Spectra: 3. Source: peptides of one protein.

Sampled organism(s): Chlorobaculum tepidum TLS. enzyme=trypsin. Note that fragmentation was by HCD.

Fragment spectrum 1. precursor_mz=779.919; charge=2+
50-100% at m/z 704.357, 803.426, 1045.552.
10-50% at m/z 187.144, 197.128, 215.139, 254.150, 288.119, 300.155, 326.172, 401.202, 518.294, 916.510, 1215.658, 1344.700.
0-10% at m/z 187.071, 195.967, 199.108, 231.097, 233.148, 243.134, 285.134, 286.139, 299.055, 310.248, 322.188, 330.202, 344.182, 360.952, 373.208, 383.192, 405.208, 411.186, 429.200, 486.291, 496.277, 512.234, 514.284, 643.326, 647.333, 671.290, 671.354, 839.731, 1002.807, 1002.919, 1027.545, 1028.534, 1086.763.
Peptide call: LTEGIEIVGELTER, probability 99%
Peaks accounted for: int EG (187.07), a2 (187.14), b2-H2O (197.13), b2 (215.14), int TE (231.10), int IE (243.13), int VGE (286.14), int TEG (288.12), int EGI (300.16), b3-H2O (326.17), b3 (344.18), a4 (373.21), b4-H2O (383.19), b4 (401.20), y3 (405.21), int EGIE (429.20), a5 (486.29), b5-H2O (496.28), b5 (514.28), y4 (518.29), b6 (643.33), y5 (647.33), y6 (704.36), y7 (803.43), y8 (916.51), y9-H2O (1027.55), y9-NH3 (1028.53), y9 (1045.55), y11 (1215.66), y12 (1344.70)

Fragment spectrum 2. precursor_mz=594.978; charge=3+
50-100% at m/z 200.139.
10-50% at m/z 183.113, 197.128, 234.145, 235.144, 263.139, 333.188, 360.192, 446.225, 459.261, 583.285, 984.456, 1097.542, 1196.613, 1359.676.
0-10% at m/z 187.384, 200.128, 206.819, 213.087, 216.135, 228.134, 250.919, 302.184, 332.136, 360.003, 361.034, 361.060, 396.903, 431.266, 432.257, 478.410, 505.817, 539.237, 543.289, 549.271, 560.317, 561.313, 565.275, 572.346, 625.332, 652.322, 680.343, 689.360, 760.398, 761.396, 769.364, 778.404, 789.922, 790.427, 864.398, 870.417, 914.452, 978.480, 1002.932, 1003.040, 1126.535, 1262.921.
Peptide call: NIPVYVLNTWHPDSK, probability 99%
Peaks accounted for: int PV (197.13), a2 (200.14), int PD (213.09), y2-H2O (216.14), b2 (228.13), y2 (234.15), int VY-CO (235.14), int VY (263.14), int PVY (360.19), y4 (446.23), int PVYV (459.26), int NTWH (539.24), y9^2+ (549.27), y5-H2O (565.28), int PVYVL (572.35), y5 (583.29), y11^2+ (680.34), y6 (769.36), y13^2+ (778.40), y7 (870.42), y8 (984.46), y9 (1097.54), y10 (1196.61), y11 (1359.68)

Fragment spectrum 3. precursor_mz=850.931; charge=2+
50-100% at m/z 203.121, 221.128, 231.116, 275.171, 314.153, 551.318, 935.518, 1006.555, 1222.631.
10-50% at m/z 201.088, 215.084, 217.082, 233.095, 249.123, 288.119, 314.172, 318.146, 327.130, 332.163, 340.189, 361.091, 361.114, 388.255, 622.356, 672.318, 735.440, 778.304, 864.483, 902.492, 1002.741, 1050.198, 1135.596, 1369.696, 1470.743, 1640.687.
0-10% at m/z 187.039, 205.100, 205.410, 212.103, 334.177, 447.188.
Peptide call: VMTFSEAAELAYLGAK, probability 99%
Peaks accounted for: int EA (201.09), a2 (203.12), int MT-CO (205.10), int MT-H2O (215.08), int SE (217.08), int TF-CO (221.13), b2 (231.12), int MT (233.10), int TF (249.12), y3 (275.17), int SEA (288.12), b3-H2O (314.15), int AEL (314.17), b3 (332.16), int YLG (334.18), y4 (388.26), y5 (551.32), y6 (622.36), y7 (735.44), y8 (864.48), y9 (935.52), y10 (1006.56), y11 (1135.60), y12 (1222.63), y13 (1369.70), y14 (1470.74)

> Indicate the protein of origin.
Aspartokinase (lysC, Q8KG73).

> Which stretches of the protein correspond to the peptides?
LTEGIEIVGELTER (104-117), VMTFSEAAELAYLGAK (251-266), NIPVYVLNTWHPDSK (280-294).

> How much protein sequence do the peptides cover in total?
10% (45 of 470 residues).